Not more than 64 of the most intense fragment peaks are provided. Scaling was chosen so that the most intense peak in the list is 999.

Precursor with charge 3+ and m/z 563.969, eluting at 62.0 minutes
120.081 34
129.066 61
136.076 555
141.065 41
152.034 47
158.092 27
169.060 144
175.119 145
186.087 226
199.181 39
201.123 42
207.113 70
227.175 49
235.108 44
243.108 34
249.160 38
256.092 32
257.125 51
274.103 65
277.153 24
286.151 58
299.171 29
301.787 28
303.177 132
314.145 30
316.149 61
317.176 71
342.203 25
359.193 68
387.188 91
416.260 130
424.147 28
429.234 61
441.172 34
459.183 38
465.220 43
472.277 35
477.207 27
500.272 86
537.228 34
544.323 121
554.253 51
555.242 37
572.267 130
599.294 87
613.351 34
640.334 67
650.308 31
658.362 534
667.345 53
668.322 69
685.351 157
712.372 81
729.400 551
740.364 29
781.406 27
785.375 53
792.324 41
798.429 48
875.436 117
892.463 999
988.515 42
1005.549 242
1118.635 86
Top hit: GQASDILIYANQIQR
How sure: secure, 99%
Modified residues: none
Elemental formula: C73H120N22O24
Calculated monoisotopic mass: 1688.8846 Da
Matched peaks:
892.463	y7
136.076	imm. Y
729.400	y6
658.362	y5
1005.549	y8
186.087	b2
685.351	b7
175.119	y1
169.060	b2-NH3
303.177	y2
572.267	b6
416.260	y3
544.323	y4
875.436	y7-NH3
387.188	internal-ASDI
1118.635	y9
712.372	y6-NH3
207.113	internal-YA-CO
668.322	b7-NH3
274.103	internal-ASD
429.234	internal-SDIL
316.149	internal-SDI
286.151	y2-NH3
667.345	b7-H2O
554.253	b6-H2O
257.125	b3
227.175	internal-IL
798.429	b8
235.108	internal-YA
988.515	y8-NH3
199.181	internal-IL-CO
249.160	internal-IY-CO
459.183	b5
555.242	b6-NH3
243.108	internal-NQ
441.172	b5-H2O
256.092	internal-ASD-H2O
314.145	internal-ANQ
781.406	b8-NH3
477.207	internal-YANQ
158.092	a2
342.203	internal-DIL
277.153	internal-IY

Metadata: Material from Sordaria macrospora was analysed. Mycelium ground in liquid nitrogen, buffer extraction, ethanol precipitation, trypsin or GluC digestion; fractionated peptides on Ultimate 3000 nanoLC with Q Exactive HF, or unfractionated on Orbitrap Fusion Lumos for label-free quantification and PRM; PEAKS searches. The sample: strain: R19027 (wild type); genotype: wild type; genome: PRJNA391581; material: mycelium; time: 7 days; medium: BMM liquid medium; method: trypsin digestion, pH 8. Protease used: trypsin.